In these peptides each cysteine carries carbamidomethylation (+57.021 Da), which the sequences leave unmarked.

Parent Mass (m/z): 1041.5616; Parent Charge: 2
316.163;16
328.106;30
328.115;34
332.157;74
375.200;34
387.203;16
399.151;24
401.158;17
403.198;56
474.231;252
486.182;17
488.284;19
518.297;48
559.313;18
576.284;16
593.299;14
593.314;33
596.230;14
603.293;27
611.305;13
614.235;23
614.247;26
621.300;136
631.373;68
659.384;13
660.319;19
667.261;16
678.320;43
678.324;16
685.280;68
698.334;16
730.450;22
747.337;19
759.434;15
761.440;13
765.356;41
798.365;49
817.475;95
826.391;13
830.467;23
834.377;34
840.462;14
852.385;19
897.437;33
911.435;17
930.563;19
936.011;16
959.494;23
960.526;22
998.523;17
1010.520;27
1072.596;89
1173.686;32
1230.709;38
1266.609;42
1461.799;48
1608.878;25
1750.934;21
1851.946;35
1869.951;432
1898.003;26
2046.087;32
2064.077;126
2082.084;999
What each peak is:
  375.200 y3
  488.284 y4
  559.313 y5
  759.434 y7
  830.467 y8
  1072.596 y10
  1869.951 y19
  611.305 b6
  698.334 b7
  826.391 b9
  897.437 b10
  1010.520 b11
  1851.946 y19-18
  593.299 b6-18
  328.115 internal-PDD
  399.151 internal-PDDA
  486.182 internal-PDDAS
Peptide: IVPDDASGAAIIEATVALAER
Confidence: 99%
Modifications: none
Molecular formula: C90H152N24O32
Monoisotopic mass: 2081.1004 Da
Matched intensity: 23%
Cleavages seen: 11 of 20
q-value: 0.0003
Protein: N-succinylglutamate 5-semialdehyde dehydrogenase 2 (astD2, Q9A7W2)
Residues: 286-306
Organism: Caulobacter vibrioides
Order not shown by the fragments: I1-V2, P3-A6, G8-A9, I12-E13, T15-V16, A19-R21

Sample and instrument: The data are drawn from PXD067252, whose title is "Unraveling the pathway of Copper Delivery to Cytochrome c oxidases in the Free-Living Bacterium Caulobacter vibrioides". The sample was taken from Caulobacter vibrioides NA1000. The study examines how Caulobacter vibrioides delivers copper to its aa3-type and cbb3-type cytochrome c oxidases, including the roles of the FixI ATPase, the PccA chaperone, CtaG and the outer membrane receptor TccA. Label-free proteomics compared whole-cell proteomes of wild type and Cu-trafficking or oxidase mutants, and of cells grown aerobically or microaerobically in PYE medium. Experimental condition: strain: NA1000; material: whole cells. Enzyme: trypsin. What were the spectra measured on? timsTOF Pro.